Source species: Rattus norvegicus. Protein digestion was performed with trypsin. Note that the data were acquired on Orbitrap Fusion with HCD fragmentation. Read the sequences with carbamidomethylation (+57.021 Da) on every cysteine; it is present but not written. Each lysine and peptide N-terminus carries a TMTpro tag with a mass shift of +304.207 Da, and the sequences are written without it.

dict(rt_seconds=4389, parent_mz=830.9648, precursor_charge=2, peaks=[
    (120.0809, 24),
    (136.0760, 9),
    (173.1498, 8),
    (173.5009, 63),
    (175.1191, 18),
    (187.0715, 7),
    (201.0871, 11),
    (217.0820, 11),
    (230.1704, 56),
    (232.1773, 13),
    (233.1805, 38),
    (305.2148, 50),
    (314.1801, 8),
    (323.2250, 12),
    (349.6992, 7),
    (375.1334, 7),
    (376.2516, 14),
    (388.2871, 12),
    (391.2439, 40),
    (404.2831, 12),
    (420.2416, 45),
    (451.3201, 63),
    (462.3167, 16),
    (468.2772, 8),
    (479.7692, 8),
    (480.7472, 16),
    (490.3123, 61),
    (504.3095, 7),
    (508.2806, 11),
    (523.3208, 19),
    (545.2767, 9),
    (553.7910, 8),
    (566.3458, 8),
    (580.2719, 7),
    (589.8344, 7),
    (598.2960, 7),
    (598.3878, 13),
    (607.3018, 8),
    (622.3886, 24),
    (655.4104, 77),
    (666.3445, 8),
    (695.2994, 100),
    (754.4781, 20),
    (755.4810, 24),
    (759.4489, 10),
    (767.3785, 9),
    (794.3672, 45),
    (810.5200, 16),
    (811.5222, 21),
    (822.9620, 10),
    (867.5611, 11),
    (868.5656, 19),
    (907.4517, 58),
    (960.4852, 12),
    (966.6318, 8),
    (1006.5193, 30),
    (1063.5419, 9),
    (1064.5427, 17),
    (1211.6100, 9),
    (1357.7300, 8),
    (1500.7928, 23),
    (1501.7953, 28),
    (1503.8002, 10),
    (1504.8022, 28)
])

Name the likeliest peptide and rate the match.
DCDVLVGFK, probability 99%

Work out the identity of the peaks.
m/z 120.0809: imm(F)
m/z 305.2148: intact tag
m/z 375.1334: int CDV
m/z 420.2416: b1
m/z 451.3201: y1
m/z 580.2719: b2
m/z 598.3878: y2
m/z 655.4104: y3
m/z 695.2994: b3
m/z 754.4781: y4
m/z 794.3672: b4
m/z 867.5611: y5
m/z 907.4517: b5
m/z 966.6318: y6
m/z 1006.5193: b6
m/z 1063.5419: b7

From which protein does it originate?
Serine incorporator 3 (Serinc3, Q5U2V2), residues 88 to 96.

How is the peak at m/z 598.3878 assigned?
Ion: y2. m/z: 598.3878. Corresponds to the last 2 residues (FK), charge 1+.

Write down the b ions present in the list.
b1, b2, b3, b4, b5, b6 and b7.